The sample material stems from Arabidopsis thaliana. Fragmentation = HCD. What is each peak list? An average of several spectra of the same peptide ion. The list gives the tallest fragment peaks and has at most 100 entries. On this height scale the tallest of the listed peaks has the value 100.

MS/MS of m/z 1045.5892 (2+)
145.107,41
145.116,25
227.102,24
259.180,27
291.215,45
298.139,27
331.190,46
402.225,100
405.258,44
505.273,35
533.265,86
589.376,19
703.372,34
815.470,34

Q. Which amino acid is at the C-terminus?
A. Lysine (K).

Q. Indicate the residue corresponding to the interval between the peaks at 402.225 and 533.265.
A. The residue mass of methionine (M) is 131.040, which matches the gap of 131.040.

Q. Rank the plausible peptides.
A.
1. (+144.10)-WAMLGAAGFIIPEALNK(+144.10) - 99%

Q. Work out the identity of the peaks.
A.
  145.107 whole tag
  227.102 internal PE
  291.215 y(1)
  298.139 internal PEA
  331.190 b(1)
  402.225 b(2)
  405.258 y(2)
  505.273 a(3)
  533.265 b(3)
  589.376 y(4)
  703.372 b(5)
  815.470 y(6)